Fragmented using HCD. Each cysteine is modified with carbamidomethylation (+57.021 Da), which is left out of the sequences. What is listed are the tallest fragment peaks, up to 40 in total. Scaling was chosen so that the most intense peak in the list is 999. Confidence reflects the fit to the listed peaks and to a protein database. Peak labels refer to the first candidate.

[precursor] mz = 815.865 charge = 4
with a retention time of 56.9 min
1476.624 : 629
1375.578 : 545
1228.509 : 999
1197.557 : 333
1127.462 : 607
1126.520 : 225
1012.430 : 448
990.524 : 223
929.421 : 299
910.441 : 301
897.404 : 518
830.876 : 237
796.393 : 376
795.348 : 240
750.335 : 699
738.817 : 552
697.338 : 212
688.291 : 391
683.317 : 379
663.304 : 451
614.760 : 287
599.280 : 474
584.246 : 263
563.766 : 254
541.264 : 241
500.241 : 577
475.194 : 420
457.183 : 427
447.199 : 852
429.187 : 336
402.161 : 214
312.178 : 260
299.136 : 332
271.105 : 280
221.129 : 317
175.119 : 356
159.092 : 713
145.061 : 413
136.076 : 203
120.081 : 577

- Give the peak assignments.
  175.12: y1 +R | 312.18: y2 +H | 500.24: y4 +GM | 663.30: y5 +Y | 750.34: y6 +S | 897.40: y7 +F | 1012.43: y8 +D | 1127.46: y9 +D | 1228.51: y10 +T | 614.76: y10(2+) | 1375.58: y11 +F | 688.29: y11(2+) | 1476.62: y12 +T | 738.82: y12(2+) | 830.88: y14(2+) +AI | 929.42: y24(3+) | 145.06: b2 +SG | 475.19: b5 +SGW | 271.11: b4-H2O | 457.18: b5-H2O | 447.20: a5 | 402.16: internal-NSEA | 584.25: internal-PSFHD | 683.32: internal-PSFHDV | 120.08: imm F | 136.08: imm Y | 159.09: imm W

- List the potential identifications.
  SGSGWPSFHDVINSEAITFTDDFSYGMHR, very strong

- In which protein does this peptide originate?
  Methionine-R-sulfoxide reductase B3 (MSRB3, Q8IXL7), residues 102 to 130.

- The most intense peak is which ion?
  Identity of m/z 1228.509: y10 - the last 10 residues (TDDFSYGMHR), charge 1+.

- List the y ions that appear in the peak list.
  y1, y2, y4, y5, y6, y7, y8, y9, y10, y11, y12, y14 and y24.